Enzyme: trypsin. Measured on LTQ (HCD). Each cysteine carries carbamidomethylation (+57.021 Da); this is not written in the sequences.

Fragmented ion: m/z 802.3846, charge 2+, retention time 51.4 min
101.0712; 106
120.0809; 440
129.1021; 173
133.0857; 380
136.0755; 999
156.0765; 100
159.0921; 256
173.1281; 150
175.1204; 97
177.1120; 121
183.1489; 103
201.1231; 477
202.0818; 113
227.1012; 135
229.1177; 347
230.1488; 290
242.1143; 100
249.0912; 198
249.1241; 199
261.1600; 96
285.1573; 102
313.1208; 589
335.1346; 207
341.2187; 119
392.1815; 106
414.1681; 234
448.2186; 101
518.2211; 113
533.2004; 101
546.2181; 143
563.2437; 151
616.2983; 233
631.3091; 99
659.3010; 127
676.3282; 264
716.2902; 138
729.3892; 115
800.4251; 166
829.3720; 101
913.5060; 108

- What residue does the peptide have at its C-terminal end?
  The residue is phenylalanine (F).

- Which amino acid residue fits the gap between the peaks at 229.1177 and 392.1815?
  The step is 163.0638; tyrosine (Y) has residue mass 163.0633 and matches it.

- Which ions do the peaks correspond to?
  313.1208 [y2] | 414.1681 [y3] | 716.2902 [y7] | 829.3720 [y8] | 229.1177 [b2] | 392.1815 [b3] | 563.2437 [b5] | 676.3282 [b6] | 249.1241 [y2-CH4SO] | 546.2181 [b5-NH3] | 659.3010 [b6-NH3] | 201.1231 [a2] | 202.0818 [int SGG] | 249.0912 [int TM(ox)] | 285.1573 [int GNI] | 335.1346 [int YGN] | 448.2186 [int LYGN] | 120.0809 [imm(F)] | 136.0755 [imm(Y)]

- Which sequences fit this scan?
  DLYGNIVLSGGTTM(ox)F
Probability correct: 99%

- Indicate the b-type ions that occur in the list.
  b2, b3, b5 and b6.